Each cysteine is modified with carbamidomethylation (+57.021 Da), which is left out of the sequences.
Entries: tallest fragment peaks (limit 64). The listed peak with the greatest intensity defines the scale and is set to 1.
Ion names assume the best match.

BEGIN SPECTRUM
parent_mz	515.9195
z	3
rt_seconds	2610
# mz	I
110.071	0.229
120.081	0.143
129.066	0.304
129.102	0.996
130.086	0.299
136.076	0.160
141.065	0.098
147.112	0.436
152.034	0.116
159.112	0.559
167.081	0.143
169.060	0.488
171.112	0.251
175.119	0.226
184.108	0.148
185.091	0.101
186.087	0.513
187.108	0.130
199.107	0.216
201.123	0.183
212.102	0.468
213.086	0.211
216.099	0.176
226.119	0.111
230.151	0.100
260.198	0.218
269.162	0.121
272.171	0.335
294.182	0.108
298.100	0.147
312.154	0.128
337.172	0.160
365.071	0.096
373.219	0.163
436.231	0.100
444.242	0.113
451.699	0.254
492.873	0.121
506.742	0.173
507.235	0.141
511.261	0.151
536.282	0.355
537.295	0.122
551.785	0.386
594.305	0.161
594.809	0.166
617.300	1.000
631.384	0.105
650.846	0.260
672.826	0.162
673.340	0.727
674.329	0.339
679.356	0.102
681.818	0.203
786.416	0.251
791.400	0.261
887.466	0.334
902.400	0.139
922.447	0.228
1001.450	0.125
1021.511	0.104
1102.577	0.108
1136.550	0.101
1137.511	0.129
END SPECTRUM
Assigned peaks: 129.102 (y(1)-H2O), 130.086 (y(1)-NH3), 147.112 (y(1)), 171.112 (a(2)), 199.107 (b(2)), 260.198 (y(2)), 312.154 (internal PDV), 511.261 (y(8)++), 617.300 (y(10)++), 631.384 (y(5)), 674.329 (y(11)++), 791.400 (y(6)), 922.447 (y(7)), 1021.511 (y(8)), 1136.550 (y(9))
ID: TPNPDVMCNKEIK (confidence 99%)
PTMs: only the fixed ones
Calculated monoisotopic mass: 1544.7327 Da
Precursor mass error: +2.6 ppm
Intensity explained: 32%
Bonds covered: 9 of 12
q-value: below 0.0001
From protein: tRNA-specific 2-thiouridylase MnmA (mnmA, A0ABM5LZ82)
Taxon: Bacillus atrophaeus
Measured neutral mass: 1544.737 Da

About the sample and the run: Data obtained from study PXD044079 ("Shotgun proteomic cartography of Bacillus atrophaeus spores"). The material is from Bacillus atrophaeus ATCC 9372. Recorded for this sample: strain: ATCC 9372; material: spores; extract: SDS-PAGE single band, trypsin digest. The protease here was trypsin. Which instrument? Q Exactive HF.